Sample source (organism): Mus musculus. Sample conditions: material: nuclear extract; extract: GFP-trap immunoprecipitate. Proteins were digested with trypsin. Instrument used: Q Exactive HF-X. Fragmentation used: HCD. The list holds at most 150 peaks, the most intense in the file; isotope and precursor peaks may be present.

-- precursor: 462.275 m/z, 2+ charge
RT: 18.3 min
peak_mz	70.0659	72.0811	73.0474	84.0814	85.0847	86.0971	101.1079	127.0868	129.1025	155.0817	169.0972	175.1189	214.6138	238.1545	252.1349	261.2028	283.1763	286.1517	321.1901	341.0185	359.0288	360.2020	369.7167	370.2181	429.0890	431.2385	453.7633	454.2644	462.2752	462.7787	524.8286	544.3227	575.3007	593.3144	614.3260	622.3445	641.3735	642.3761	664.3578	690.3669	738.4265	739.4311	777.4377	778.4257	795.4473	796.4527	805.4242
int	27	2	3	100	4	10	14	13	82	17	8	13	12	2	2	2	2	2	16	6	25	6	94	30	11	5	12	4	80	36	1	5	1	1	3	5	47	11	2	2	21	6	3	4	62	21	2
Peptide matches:
1. KGPPLQQR, confident
PTMs: none; Share of listed intensity explained: 80%; Backbone bonds with an ion: 6 of 7; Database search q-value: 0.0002; Protein: Uveal autoantigen with coiled-coil domains and ankyrin repeats (Uaca, Q8CGB3); Location: 270-277; Species: Mus musculus; Residues whose order the peaks leave open: none
Assignments:
ion	m/z
imm P	70.0659
imm K-NH3	84.0814
imm K-NH3 iso1	85.0847
imm L/I	86.0971
a1	101.1079
int. GP-CO	127.0868
int. GP	155.0817
b2-NH3	169.0972
y1	175.1189
b5-H2O++	238.1545
int. GPP	252.1349
b3	283.1763
y2-NH3	286.1517
y5++	321.1901
y6++	369.7167
y6++ iso1	370.2181
y3	431.2385
precursor-NH3++	453.7633
precursor-NH3++ iso1	454.2644
precursor++	462.2752
precursor++ iso1	462.7787
y4	544.3227
y5	641.3735
y5 iso1	642.3761
y6	738.4265
y6 iso1	739.4311
y7-NH3	778.4257
y7	795.4473
y7 iso1	796.4527